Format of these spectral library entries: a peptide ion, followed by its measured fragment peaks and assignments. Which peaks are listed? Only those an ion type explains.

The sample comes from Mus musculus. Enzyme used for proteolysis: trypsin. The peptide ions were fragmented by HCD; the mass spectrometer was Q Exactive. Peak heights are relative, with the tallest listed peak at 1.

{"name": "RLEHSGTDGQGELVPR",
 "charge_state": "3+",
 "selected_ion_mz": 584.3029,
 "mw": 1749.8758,
 "moz": [175.119, 186.123, 255.145, 268.650, 272.171, 331.671, 340.678, 371.240, 382.196, 399.235, 439.710, 448.715, 468.218, 477.229, 484.324, 536.293, 613.367, 670.390, 781.422, 855.470, 896.421, 970.493],
 "height": [0.68, 0.16, 0.32, 0.26, 0.78, 0.15, 0.17, 0.34, 0.17, 0.42, 0.16, 0.32, 0.13, 0.18, 0.59, 0.49, 0.19, 1.00, 0.13, 0.32, 0.15, 0.17],
 "annotation": ["y(1)", "y(3) 2+", "y(2)-NH3", "b(4) 2+", "y(2)", "b(6)-H2O 2+", "b(6) 2+", "y(3)", "b(7)-H2O 2+", "b(3)", "b(8)-H2O 2+", "b(8) 2+", "b(9)-H2O 2+", "b(9) 2+", "y(4)", "b(4)", "y(5)", "y(6)", "y(7)-NH3", "y(8)", "b(8)", "y(9)"]}
Reliability: near certain

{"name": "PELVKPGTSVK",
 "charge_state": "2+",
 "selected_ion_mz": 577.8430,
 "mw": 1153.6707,
 "moz": [129.102, 130.086, 147.113, 155.081, 199.108, 215.139, 227.102, 228.170, 238.118, 243.133, 246.181, 256.129, 333.215, 340.186, 343.160, 384.225, 411.260, 434.262, 439.255, 442.228, 464.794, 491.283, 567.351, 570.325, 588.335, 698.420, 716.430, 815.498, 909.506, 910.568, 928.582, 1039.618, 1057.625],
 "height": [0.42, 0.17, 0.24, 0.03, 0.56, 0.06, 1.00, 0.06, 0.04, 0.05, 0.05, 0.05, 0.04, 0.59, 0.06, 0.02, 0.11, 0.03, 0.12, 0.08, 0.02, 0.06, 0.03, 0.16, 0.85, 0.05, 0.31, 0.17, 0.03, 0.02, 0.18, 0.02, 0.08],
 "annotation": ["y(1)-H2O", "y(1)-NH3", "y(1)", "int. PG", "a(2)", "int. EL-CO", "b(2)", "y(2)-H2O", "int. PGT-H2O", "int. EL", "y(2)", "int. PGT", "y(3)", "b(3)", "int. PGTS", "int. KPGT", "a(4)", "y(4)", "b(4)", "int. PGTSV", "y(9) 2+", "y(5)", "b(5)", "y(6)-H2O", "y(6)", "y(7)-H2O", "y(7)", "y(8)", "b(9)", "y(9)-H2O", "y(9)", "y(10)-H2O", "y(10)"]}
Reliability: near certain

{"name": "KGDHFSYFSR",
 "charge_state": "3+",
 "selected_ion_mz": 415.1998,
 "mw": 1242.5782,
 "moz": [120.081, 136.076, 158.092, 175.119, 245.124, 262.151, 310.114, 392.194, 398.170, 409.220, 421.183, 438.210, 572.283, 659.310, 806.383],
 "height": [1.00, 0.21, 0.09, 0.26, 0.07, 0.08, 0.09, 0.04, 0.04, 0.14, 0.09, 0.13, 0.12, 0.12, 0.07],
 "annotation": ["imm. F", "imm. Y", "y(1)-NH3", "y(1)", "y(2)-NH3", "y(2)", "int. GDH", "y(3)-NH3", "int. FSY", "y(3)", "b(4)-NH3", "b(4)", "y(4)", "y(5)", "y(6)"]}
Reliability: near certain